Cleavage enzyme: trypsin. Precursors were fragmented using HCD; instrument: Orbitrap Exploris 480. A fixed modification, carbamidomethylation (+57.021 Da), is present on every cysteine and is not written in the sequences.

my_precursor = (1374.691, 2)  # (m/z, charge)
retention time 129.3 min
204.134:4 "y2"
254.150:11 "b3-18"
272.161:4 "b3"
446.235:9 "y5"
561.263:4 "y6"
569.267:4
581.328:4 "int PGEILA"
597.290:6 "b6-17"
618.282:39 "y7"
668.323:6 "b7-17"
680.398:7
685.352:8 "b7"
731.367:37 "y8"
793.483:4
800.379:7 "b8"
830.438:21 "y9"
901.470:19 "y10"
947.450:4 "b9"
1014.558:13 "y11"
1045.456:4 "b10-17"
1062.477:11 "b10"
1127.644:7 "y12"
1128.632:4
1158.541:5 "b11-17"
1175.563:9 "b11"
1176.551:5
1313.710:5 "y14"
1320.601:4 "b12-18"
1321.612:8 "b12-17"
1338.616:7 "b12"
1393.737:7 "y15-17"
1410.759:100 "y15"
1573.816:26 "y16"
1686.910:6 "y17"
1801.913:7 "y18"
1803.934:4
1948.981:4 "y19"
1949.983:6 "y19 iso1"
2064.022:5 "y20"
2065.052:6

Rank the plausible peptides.
VTALDNADFDLYPGEILAVIGDNGAGK (near certain, 99%)

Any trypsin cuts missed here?
The peptide contains none.

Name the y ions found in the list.
y2, y5, y6, y7, y8, y9, y10, y11, y12, y14, y15, y16, y17, y18, y19 and y20.

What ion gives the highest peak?
m/z 1410.759: y15, the last 15 residues (PGEILAVIGDNGAGK), charge 1+.

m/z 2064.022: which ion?
The peak at m/z 2064.022 belongs to y20, i.e. the last 20 residues (DFDLYPGEILAVIGDNGAGK), charge 1+.